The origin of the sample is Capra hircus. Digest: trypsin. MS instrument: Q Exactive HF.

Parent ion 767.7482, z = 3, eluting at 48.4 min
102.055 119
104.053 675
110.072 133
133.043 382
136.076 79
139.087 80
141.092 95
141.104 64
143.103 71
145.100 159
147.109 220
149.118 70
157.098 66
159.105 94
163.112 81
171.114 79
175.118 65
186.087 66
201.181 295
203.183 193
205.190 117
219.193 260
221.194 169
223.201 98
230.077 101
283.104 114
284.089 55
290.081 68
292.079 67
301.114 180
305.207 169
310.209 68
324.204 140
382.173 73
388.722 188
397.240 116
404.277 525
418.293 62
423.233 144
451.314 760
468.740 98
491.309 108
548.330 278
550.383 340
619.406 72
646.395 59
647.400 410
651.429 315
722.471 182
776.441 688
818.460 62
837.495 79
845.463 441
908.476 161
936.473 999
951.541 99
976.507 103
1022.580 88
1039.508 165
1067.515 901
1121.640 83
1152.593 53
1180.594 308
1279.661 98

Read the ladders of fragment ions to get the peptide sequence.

Precursor neutral mass is 2300.223 Da (m/z 767.7482, charge state 3+).

From a start of water plus a proton (19.018), the y ions read from the C-terminal end:
y1 451.314: +432.296 = K(+304.21)
y2 550.383: +99.069 = V
y3 651.429: +101.046 = T
y4 722.471: +71.042 = A
y5 837.495: +115.024 = D
y6 951.541: +114.046 = N
y7 1022.580: +71.039 = A
y8 1121.640: +99.060 = V
Beyond the last y ion, up to the whole peptide (MH+): 1179.59 = residues not identified by this step

Stepping through the b ions from the N-terminus, beginning from a proton (1.007):
b1 404.277: +403.270 = V with the terminal +304.21
b2 491.309: +87.032 = S
b3 548.330: +57.021 = G
b4 647.400: +99.070 = V
b5 776.441: +129.041 = E
b6 936.473: +160.032 = C(+57.02)
b7 1067.515: +131.042 = M
b8 1180.594: +113.079 = L/I
b9 1279.661: +99.067 = V

We match the spectrum to [+304.2054]-VSGVEC[+57.0215]MIVANDATVK[+304.2054], calculated mass 2300.233 Da. Caveat: nothing in these steps tells L from I.

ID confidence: 0.99
Explained peaks: 102.055 imm. E | 104.053 imm. M | 133.043 imm. C(cam) | 157.098 int(GV) | 171.114 int(VA) | 186.087 int(AN) | 230.077 int(ND) | 290.081 int(EC[+57.0215]) | 292.079 int(C[+57.0215]M) | 301.114 int(AND) | 404.277 b1 | 451.314 y1 | 491.309 b2 | 548.330 b3 | 550.383 y2 | 619.406 a4 | 647.400 b4 | 651.429 y3 | 722.471 y4 | 776.441 b5 | 837.495 y5 | 908.476 a6 | 936.473 b6 | 951.541 y6 | 1022.580 y7 | 1067.515 b7 | 1121.640 y8 | 1152.593 a8 | 1180.594 b8 | 1279.661 b9